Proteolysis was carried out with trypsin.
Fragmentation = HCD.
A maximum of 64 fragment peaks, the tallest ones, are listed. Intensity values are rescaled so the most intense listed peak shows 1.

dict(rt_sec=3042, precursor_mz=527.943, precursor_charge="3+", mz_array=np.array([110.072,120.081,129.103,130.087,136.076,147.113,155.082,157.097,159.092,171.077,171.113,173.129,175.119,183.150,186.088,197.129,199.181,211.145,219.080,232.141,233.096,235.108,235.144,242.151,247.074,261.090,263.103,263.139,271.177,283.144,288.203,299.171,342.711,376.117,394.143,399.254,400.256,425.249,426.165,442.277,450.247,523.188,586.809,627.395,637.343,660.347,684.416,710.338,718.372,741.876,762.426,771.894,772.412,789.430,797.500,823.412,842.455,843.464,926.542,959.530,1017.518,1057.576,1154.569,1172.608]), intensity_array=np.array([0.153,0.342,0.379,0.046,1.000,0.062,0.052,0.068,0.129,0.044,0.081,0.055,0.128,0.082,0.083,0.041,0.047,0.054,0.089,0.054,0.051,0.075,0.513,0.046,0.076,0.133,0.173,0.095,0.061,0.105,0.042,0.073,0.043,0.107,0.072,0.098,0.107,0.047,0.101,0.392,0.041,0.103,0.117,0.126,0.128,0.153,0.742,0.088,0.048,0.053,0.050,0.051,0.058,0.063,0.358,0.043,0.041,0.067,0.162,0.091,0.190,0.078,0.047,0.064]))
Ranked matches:
- VYFDMEIGGKPIGR: firm
PTMs: none | Molecular formula: C72H112N18O20S | Intensity explained: 69%
Matched peaks:
136.076,imm. Y
684.416,y7
235.144,a2
442.277,y4
797.500,y8
120.081,imm. F
263.103,internal FD
926.542,y9
660.347,y12++
261.090,internal ME
175.119,y1
627.395,y6
586.809,y11++
376.117,internal DME
523.188,internal FDME
426.165,internal YFD
399.254,y8++
263.139,b2
219.080,internal DM-CO
183.150,internal PI-CO
171.113,internal IG
1057.576,y10
247.074,internal DM
235.108,internal FD-CO
394.143,internal FDM
1172.608,y11
232.141,y2
211.145,internal PI
741.876,y13++
233.096,internal ME-CO
425.249,y4-NH3
342.711,y7++